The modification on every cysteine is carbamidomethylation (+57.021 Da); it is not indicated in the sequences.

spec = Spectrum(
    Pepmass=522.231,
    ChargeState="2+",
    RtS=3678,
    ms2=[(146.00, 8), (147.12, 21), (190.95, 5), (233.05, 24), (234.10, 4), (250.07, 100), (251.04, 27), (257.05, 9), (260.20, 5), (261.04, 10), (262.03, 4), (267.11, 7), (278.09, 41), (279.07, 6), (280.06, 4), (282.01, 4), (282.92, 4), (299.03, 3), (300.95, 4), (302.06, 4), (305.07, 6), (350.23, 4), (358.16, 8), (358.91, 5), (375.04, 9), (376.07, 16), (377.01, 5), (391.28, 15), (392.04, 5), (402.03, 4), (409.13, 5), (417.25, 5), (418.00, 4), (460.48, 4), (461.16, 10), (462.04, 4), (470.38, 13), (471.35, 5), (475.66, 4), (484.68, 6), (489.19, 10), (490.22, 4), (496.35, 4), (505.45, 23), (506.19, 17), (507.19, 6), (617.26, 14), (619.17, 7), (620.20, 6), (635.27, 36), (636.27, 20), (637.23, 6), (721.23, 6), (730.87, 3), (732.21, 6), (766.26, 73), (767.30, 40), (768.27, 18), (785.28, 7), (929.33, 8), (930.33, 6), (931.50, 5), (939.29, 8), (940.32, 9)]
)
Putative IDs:
- NYMEDIMK, 99%
Mods: none; Formula: C44H70N10O15S2; Monoisotopic mass: 1042.4464 Da; Bonds covered: 6 of 7; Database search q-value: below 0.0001; Protein: Copper amine oxidase-like N-terminal domain-containing protein (HMPREF0389_01643, D6GU53); Position in protein: 125-132; Organism: Filifactor alocis; Measured neutral mass: 1042.447 Da; Order taken from the database: I6-M7
Peaks accounted for: 147.12 y1 +K, 391.28 y3 +IM, 506.19 y4 +D, 635.27 y5 +E, 766.26 y6 +M, 929.33 y7 +Y, 409.13 b3 +NYM, 489.19 y4-NH3, 617.26 y5-H2O, 250.07 a2, 261.04 b2-NH3 or y2-NH3, 278.09 y2 or b2, 490.22 y4-NH3 M+1, 507.19 y4 M+1, 767.30 y6 M+1, 930.33 y7 M+1

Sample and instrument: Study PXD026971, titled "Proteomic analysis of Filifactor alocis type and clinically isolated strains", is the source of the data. Sampled organism(s): Filifactor alocis. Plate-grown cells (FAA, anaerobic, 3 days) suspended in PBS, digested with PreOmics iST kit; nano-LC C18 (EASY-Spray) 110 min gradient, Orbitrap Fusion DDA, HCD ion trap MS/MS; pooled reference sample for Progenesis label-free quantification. Recorded for this sample: material: cells; medium: fastidious anaerobe agar; time: 3 days; extract: tryptic digest (PreOmics iST). Proteins were subjected to digestion with trypsin. The mass spectrometer used was Orbitrap Fusion, with HCD as the fragmentation method. Fragments were measured at unit resolution, so match them within 0.5 m/z.